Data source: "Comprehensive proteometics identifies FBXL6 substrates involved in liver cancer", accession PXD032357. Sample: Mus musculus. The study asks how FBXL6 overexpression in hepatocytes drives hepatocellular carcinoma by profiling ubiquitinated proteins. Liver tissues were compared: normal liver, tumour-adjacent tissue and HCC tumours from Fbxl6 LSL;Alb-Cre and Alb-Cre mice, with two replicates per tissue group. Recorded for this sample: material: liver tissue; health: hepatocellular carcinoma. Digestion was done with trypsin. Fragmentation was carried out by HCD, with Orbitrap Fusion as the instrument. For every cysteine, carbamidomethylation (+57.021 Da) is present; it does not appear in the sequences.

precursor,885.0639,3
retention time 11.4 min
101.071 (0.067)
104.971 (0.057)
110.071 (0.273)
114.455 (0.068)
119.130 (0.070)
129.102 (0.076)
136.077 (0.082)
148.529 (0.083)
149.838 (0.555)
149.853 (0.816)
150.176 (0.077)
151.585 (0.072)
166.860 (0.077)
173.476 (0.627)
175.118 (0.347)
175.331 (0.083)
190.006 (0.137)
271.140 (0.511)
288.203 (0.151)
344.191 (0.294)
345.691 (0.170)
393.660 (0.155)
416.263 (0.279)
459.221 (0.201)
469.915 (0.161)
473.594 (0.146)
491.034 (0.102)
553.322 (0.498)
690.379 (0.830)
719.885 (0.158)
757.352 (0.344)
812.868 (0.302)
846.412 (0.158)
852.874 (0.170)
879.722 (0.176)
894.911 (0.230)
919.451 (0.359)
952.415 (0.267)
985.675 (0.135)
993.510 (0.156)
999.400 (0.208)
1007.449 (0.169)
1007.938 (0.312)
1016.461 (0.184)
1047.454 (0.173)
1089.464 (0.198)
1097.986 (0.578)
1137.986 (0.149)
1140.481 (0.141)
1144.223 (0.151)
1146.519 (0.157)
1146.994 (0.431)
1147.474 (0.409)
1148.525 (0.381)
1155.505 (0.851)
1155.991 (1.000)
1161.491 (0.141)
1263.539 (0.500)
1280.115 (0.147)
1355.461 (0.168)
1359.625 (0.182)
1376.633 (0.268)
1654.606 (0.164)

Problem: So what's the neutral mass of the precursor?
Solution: The neutral mass is 2652.170 Da, from (m/z − 1.00728) × 3.

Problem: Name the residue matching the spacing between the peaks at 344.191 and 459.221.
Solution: Here the gap is 115.030, a match for aspartate (D) with its residue mass of 115.027.

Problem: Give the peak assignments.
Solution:
101.07  imm(Q)
110.07  imm(H)
136.08  imm(Y)
175.12  y1
288.20  y2
344.19  b2
345.69  y5++
416.26  y3
459.22  b3
553.32  y4
690.38  y5
757.35  y12++
812.87  y13-NH3++
894.91  y14++
919.45  y7
952.42  y15++
1007.45  y16-H2O++
1007.94  y16-NH3++
1016.46  y16++
1089.46  y17-NH3++
1097.99  y17++
1140.48  b8
1146.99  y18-NH3++
1148.53  y9
1155.51  y18++
1263.54  y10
1359.63  y11-NH3
1376.63  y11

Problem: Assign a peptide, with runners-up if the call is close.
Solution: TK[GG]DYQDFQHLDNDNDHHQLR (confidence 0.99)

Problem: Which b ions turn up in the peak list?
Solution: b2, b3 and b8.

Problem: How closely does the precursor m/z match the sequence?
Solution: Calculated m/z: 885.0640; error: -0.1 ppm.